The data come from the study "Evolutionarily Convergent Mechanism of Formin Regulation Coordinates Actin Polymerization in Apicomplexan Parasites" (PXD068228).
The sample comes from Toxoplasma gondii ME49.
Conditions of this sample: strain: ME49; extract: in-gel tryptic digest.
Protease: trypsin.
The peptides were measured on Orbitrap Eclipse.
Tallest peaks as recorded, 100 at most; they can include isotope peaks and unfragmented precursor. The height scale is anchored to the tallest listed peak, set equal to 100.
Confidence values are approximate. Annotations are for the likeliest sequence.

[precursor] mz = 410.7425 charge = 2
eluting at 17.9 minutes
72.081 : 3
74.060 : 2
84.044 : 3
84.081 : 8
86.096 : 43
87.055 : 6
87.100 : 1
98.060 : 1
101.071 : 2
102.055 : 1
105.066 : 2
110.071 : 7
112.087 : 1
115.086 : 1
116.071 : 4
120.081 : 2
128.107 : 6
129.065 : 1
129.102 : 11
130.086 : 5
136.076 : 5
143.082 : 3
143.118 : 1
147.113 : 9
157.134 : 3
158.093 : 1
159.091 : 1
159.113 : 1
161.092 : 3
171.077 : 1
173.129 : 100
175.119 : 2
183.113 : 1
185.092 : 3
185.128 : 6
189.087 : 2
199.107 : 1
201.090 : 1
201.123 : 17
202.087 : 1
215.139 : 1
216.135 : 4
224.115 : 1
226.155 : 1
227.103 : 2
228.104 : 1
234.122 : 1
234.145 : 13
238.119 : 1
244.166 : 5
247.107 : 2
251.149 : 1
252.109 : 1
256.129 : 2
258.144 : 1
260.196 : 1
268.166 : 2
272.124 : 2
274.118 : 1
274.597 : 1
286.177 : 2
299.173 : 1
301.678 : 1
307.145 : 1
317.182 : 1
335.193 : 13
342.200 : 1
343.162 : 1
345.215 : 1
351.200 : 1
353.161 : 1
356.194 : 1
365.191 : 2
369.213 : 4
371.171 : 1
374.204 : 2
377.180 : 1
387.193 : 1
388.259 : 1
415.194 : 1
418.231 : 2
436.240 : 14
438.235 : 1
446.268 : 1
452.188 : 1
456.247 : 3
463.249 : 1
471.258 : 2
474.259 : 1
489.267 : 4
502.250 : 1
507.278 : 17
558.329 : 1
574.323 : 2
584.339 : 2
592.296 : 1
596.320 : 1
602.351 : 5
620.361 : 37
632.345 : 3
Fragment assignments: 74.060 -> imm(T), 84.081 -> imm(K-NH3), 86.096 -> imm(L/I), 87.100 -> imm(L/I) iso1, 129.102 -> y1-H2O+, 130.086 -> y1-NH3+, 147.113 -> y1+, 157.134 -> internal LA-CO, 161.092 -> internal TS-CO, 171.077 -> internal TS-H2O, 173.129 -> a2+, 183.113 -> b2-H2O+, 185.128 -> internal LA, 189.087 -> internal TS, 201.123 -> b2+, 216.135 -> y2-H2O+, 234.145 -> y2+, 268.166 -> internal LAT-H2O, 286.177 -> internal LAT, 301.678 -> y6-H2O++, 317.182 -> y3-H2O+, 335.193 -> y3+, 418.231 -> y4-H2O+, 436.240 -> y4+, 489.267 -> y5-H2O+, 507.278 -> y5+, 602.351 -> y6-H2O+, 620.361 -> y6+
Peptide candidates:
- SILATTSK [near certain]
Modifications: none
Mass error: +0.3 ppm
Cleavages seen: 6 of 7
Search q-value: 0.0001
Observed mass: 819.470 Da